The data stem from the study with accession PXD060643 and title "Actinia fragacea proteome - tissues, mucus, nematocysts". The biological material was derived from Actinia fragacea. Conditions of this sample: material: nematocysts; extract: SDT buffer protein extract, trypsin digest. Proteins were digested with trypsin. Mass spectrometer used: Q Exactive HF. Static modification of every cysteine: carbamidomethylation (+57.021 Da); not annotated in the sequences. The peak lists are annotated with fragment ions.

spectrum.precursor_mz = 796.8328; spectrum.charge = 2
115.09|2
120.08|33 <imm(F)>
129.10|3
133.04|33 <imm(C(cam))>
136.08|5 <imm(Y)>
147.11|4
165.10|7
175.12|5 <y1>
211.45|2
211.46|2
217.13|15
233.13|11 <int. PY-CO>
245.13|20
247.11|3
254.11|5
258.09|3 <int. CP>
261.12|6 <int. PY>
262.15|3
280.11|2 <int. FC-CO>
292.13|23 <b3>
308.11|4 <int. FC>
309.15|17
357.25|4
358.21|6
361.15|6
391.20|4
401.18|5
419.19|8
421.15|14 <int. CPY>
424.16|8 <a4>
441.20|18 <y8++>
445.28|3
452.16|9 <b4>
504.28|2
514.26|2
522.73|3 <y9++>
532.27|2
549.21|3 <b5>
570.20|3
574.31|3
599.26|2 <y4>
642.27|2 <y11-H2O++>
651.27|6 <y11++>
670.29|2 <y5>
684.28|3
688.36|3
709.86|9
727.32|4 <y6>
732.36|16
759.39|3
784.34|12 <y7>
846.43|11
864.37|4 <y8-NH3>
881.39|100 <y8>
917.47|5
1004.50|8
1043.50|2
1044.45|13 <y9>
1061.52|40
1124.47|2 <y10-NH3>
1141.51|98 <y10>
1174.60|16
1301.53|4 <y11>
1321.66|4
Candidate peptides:
1. SGFCPYPGGATCYR, near certain, 99%
PTMs: only the fixed ones | Chemical formula: C69H97N19O21S2 | Monoisotopic mass: 1591.6548 Da | Intensity explained: 63% | Backbone bonds with an ion: 9 of 13 | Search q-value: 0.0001 | Stretches of unproven order: S1-F3, T11-Y13